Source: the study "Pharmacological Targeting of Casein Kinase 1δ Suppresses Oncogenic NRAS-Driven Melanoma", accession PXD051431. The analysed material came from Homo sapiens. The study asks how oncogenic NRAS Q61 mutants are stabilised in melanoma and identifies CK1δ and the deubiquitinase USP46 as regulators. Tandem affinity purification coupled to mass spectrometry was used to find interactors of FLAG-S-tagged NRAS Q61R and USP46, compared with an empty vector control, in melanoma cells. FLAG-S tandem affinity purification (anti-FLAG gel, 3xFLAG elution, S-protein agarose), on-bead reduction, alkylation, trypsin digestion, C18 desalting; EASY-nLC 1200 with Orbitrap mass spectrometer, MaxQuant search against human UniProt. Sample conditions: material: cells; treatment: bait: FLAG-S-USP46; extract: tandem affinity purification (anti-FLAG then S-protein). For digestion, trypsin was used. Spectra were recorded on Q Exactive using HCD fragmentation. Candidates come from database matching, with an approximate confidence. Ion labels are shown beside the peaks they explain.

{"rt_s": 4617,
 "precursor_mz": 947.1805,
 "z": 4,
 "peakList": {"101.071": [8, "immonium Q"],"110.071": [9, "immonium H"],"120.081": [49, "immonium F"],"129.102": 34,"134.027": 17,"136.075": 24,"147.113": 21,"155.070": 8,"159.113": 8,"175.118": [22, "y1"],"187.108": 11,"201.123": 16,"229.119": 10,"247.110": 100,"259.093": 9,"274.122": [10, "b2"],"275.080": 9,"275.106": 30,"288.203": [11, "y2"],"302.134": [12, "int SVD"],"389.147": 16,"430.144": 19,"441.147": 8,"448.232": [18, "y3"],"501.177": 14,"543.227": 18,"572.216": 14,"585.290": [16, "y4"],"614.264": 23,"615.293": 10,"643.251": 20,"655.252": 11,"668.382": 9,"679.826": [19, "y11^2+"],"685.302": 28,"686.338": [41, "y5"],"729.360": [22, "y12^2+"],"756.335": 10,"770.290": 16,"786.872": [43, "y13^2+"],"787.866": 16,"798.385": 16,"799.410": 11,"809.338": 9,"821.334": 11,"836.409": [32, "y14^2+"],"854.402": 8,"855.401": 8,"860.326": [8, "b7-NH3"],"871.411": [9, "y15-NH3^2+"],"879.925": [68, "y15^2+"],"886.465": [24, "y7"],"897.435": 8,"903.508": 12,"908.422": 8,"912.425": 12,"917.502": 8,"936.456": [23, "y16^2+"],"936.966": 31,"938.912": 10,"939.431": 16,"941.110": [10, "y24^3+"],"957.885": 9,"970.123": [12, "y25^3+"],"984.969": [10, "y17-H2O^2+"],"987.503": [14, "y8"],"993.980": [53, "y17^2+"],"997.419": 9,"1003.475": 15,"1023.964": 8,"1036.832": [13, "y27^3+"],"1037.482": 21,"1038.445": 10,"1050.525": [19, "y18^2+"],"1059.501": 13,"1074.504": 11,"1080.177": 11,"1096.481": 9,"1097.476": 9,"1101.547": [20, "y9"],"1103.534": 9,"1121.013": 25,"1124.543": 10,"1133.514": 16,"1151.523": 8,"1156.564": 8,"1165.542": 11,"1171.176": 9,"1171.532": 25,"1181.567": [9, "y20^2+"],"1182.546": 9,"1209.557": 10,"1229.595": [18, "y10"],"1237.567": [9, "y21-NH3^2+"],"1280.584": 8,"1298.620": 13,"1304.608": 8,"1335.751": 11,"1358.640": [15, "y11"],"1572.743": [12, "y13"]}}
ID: C(+57.02)LNC(+57.02)ETVSSKDEDFLDLSVDVEQNTSITHC(+57.02)LR selected as M+1 (55%) / C(+57.02)LTC(+57.02)ETISSKDEDFLDLSVDVEQNTSITHC(+57.02)LR (30%)
The evidence is split between these peptides.
Observed mass: 3784.693 Da (M+1 peak)